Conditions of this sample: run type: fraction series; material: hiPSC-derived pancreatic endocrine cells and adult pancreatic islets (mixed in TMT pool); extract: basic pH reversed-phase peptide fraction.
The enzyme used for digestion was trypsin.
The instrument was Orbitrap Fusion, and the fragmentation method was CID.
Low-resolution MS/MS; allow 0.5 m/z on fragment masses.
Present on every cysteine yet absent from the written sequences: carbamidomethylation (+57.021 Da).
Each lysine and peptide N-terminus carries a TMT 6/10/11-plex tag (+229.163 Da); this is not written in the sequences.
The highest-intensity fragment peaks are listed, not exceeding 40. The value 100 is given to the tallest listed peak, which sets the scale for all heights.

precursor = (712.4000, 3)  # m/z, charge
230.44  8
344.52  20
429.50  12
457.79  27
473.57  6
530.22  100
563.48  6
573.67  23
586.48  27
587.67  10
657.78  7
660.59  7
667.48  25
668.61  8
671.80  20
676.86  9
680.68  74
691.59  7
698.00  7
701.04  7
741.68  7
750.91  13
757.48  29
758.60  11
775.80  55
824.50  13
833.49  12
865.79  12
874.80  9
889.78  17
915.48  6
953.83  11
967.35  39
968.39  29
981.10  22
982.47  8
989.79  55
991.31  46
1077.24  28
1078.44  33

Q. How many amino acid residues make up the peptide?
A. Residue count: 15.

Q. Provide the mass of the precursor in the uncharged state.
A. The expression (m/z − 1.00728) × 3 evaluates to 2134.178 Da.

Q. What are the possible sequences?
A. QLDKDSPVSAFTVNR (strong)

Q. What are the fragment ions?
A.
m/z 775.80: y12++
m/z 889.78: y14++
m/z 586.48: b3
m/z 573.67: b6++
m/z 671.80: b8++
m/z 750.91: b10++
m/z 874.80: b12++
m/z 981.10: b14++
m/z 741.68: b10-H2O++
m/z 530.22: b5++ or y10-H2O++
m/z 587.67: b3 isotope

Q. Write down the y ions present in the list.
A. y12 and y14.